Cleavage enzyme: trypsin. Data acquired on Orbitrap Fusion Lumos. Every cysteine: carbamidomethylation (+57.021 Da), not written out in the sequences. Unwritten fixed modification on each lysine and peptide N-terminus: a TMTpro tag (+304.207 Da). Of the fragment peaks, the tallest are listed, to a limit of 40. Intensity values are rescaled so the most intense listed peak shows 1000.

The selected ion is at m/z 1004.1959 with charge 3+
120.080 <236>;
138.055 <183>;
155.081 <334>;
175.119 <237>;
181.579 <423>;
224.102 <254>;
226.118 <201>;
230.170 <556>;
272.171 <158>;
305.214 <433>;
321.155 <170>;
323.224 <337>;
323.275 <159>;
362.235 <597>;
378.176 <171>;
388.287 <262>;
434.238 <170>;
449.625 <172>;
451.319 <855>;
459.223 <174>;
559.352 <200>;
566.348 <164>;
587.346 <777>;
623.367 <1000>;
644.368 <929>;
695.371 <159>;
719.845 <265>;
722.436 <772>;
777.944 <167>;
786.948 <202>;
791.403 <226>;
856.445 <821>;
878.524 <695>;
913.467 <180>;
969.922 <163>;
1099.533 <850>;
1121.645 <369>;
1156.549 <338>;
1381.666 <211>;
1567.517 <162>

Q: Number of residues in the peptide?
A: It has 27 residues.

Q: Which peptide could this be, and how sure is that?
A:
1. GPQGPN(deam)GADGPQGPPGSIGSVGVVGDK: near certain

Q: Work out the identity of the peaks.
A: 623.367 y3, 644.368 b4, 451.319 y1, 1099.533 b9, 856.445 b6, 587.346 b3, 722.436 y4, 878.524 y6, 362.235 b1, 305.214 whole tag, 1121.645 y9, 1156.549 b10, 155.081 GP internal, 1381.666 b12, 786.948 y14(2+), 226.118 PQ internal, 559.352 a3, 913.467 b7, 777.944 y14-H2O(2+), 566.348 y2

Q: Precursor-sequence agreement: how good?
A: Error +0.2 ppm vs. calculated m/z 1004.1957.

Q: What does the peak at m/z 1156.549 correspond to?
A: m/z 1156.549 is due to b10, that is, the first 10 residues (GPQGPNGADG), charge 1+.

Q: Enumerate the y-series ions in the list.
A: y1, y2, y3, y4, y6, y9 and y14.